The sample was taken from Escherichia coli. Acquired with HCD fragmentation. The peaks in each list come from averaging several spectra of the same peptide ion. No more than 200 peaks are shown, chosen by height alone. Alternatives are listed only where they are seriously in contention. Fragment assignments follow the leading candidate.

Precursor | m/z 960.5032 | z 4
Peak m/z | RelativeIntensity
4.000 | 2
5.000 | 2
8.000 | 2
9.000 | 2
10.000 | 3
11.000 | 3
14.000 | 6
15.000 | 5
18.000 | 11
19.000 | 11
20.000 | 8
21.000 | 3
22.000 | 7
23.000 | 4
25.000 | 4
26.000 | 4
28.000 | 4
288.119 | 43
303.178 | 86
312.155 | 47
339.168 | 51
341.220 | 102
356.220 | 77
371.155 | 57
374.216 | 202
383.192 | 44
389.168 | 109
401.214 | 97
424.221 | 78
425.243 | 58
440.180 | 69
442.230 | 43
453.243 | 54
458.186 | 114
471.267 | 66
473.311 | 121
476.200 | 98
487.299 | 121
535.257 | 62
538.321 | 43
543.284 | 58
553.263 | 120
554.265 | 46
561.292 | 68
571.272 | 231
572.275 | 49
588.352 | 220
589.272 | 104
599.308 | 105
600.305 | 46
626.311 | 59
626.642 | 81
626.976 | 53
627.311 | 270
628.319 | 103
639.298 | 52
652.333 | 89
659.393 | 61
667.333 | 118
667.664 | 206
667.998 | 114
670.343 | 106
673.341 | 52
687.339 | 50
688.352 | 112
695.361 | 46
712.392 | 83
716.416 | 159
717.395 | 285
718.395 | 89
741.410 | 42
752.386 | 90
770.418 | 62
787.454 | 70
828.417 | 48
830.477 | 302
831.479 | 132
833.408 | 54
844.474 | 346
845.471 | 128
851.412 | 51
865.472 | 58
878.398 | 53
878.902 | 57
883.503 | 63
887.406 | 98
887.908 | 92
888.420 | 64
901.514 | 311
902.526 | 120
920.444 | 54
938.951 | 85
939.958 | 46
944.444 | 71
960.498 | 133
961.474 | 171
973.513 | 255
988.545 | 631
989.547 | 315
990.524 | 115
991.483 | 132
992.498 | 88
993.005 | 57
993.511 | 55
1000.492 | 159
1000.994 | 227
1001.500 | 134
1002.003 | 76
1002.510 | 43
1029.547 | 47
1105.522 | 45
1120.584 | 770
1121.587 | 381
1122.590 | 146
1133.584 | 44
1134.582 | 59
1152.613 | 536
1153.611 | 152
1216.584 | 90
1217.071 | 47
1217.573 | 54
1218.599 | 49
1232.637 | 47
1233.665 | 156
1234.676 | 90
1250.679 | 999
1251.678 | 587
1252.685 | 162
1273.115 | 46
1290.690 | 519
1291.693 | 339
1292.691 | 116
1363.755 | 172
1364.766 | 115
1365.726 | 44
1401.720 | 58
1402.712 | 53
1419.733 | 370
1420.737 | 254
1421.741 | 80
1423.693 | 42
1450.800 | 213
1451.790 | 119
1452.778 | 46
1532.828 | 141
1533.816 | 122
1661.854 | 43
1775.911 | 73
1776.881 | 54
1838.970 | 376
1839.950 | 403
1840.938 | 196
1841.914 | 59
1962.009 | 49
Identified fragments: 473.31 [y(4)]; 659.39 [y(5) +W]; 716.42 [y(6) +G]; 787.45 [y(7) +A]; 844.47 [y(8) +G]; 973.51 [y(9) +E]; 1120.58 [y(10) +F]; 1233.67 [y(11) +I]; 1290.69 [y(12) +G]; 1419.73 [y(13) +E]; 1532.83 [y(14) +L]; 1661.85 [y(15) +E]; 1775.91 [y(16) +N]; 770.42 [y(7)-NH3]; 1401.72 [y(13)-H2O]; 960.50 [precursor++++]; 341.22 [int(IIN)]; 383.19 [int(LDGP)]; 845.47 [y(8) iso1]; 1121.59 [y(10) iso1]; 1122.59 [y(10) iso2]; 1234.68 [y(11) iso1]; 1291.69 [y(12) iso1]; 1292.69 [y(12) iso2]; 1402.71 [y(13)-H2O iso1]; 1420.74 [y(13) iso1]; 1421.74 [y(13) iso2]; 1533.82 [y(14) iso1]
What it could be:
- INC(cam)NLQRLDGPVTGNGKIINELEGIFEGAGWNVIK - 0.90
Molecular formula: C169H272N48O52S | Matched intensity: 28% | Protein: Pyruvate dehydrogenase E1 component (aceE, P0AFG8) | Protein's organism: Escherichia coli